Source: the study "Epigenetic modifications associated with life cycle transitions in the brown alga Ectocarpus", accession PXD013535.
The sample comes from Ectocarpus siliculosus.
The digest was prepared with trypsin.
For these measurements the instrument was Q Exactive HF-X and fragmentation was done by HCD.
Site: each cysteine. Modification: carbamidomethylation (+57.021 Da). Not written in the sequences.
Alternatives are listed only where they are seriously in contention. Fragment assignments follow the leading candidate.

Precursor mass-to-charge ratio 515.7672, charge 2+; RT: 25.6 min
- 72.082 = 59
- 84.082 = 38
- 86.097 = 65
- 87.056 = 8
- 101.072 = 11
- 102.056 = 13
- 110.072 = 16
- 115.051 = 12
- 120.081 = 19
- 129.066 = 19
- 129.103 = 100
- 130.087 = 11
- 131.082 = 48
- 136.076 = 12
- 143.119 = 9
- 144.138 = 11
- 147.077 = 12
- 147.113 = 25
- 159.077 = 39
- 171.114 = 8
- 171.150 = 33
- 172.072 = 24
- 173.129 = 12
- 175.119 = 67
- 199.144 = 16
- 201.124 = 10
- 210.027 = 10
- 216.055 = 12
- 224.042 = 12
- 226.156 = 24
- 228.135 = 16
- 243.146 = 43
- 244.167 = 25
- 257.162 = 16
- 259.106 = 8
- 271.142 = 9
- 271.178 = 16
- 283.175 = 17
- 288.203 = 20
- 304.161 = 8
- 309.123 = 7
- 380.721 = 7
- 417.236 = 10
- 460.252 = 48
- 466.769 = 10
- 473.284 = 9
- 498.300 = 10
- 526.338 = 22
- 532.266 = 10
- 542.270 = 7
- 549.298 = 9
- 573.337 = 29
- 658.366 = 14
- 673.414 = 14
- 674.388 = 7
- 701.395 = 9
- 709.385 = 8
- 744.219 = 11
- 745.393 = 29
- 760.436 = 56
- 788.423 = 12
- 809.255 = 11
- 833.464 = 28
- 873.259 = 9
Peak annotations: 175.119 = y1 +R | 304.161 = y2 +E | 460.252 = y4 +GV | 573.337 = y5 +L | 701.395 = y6 +Q | 788.423 = y7 +S | 129.066 = b2 +AG | 101.072 = a2 | 172.072 = GGG internal | 259.106 = GGGS internal | 72.082 = imm(V) | 86.097 = imm(L/I) | 102.056 = imm(E)
Candidate peptides:
* AGGGSQLGVER, 99%
Molecular formula: C41H71N15O16; Theoretical neutral mass: 1029.5203 Da; Intensity explained: 28%; Bonds covered: 7 of 10; Source protein: LsmAD domain-containing protein (Esi_0003_0075, D7FVW6); Location: 206-216; Organism: Ectocarpus siliculosus; Observed mass: 1029.520 Da